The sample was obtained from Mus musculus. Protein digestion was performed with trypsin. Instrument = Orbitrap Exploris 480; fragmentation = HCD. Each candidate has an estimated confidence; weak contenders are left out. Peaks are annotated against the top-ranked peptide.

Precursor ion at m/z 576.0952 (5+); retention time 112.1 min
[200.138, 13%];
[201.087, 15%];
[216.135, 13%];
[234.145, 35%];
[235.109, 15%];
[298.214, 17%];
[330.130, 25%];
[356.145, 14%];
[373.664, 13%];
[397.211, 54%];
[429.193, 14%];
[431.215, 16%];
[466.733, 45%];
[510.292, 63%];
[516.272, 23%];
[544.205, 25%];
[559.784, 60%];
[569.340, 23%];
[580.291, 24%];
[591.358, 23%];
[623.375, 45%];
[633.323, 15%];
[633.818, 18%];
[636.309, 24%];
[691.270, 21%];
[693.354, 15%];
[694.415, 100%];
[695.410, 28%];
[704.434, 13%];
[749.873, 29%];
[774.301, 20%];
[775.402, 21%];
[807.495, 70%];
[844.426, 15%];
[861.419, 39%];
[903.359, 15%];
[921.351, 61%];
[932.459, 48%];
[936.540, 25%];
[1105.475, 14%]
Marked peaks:
861.419 y7
431.215 y7 2+
932.459 y8 +A
466.733 y8 2+
516.272 y9 2+ +V
559.784 y10 2+ +S
633.323 y11 2+ +F
201.087 b2 +AE
330.130 b3 +E
636.309 b11 2+
749.873 b13 2+ +IN
Proposed peptide: AEEVKQDKDDIINIFSVASGHLYER
Probability: 90%
Not ruled out: nothing close
PTMs: none; Formula: C126H198N34O43; Mass error: +1.5 ppm; Share of listed intensity explained: 29%; From protein: UDP-glucose:glycoprotein glucosyltransferase 1 (Uggt1, Q6P5E4); Species: Mus musculus
Probably mixed in: AHM[Oxidation]GMFTELAILYSK/3 at m/z 576.62, with y2 234.145, y3 397.211, y4 510.292, b5 544.205, y5 623.375, b6 691.270, y6 694.415, y7 807.495, y8 936.540, b10 1105.475